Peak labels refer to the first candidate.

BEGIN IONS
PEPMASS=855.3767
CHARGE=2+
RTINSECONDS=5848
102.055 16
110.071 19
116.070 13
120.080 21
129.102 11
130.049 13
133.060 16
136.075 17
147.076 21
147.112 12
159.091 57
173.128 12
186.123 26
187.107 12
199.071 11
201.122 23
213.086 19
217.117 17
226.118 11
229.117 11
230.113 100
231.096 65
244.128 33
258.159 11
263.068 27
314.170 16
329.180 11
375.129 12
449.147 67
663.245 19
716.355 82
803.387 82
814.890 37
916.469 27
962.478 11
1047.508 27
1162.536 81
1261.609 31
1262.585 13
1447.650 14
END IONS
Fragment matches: y1+ (147.112) | y6+ (716.355) | y7+ (803.387) | y8+ (916.469) | y9+ (1047.508) | y10+ (1162.536) | y11+ (1261.609) | b2+ (263.068) | b3+ (449.147) | b5+ (663.245) | y1-H2O+ (129.102) | y2-NH3+ (217.117) | b2-CH4SO+ (199.071) | internal-LS-CO (173.128) | internal-LS (201.122) | imm E (102.055) | imm W (159.091)
Putative peptide: M(ox)DWVDMLSPEQQSK [0.99]
PTMs: oxidation on M1 | Molecular formula: C72H112N18O26S2 | Mass error: -2.8 ppm | Backbone bonds with an ion: 8 of 13 | From protein: Uncharacterized protein (GXM18_17975, A0ABX6JEF7) | Position in protein: 162-175 | Protein's organism: Blautia producta

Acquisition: Origin (species): Blautia producta ATCC 27340 = DSM 2950. These conditions combined YCFA or BHI medium, different pH values and supplements (yeast extract, short-chain fatty acids or LPS). Full proteomes and low-molecular-weight fractions (after acidic or basic depletion of large proteins) were analysed by bottom-up proteomics, and two conditions were also analysed by top-down proteomics. Experimental condition: strain: DSM 2950; genome: CP039126; material: cells; time: exponential phase; medium: YCFA; extract: low-molecular-weight fraction, basic depletion (ACN/TEAB). Digestion protease: trypsin. The fragments were produced by HCD.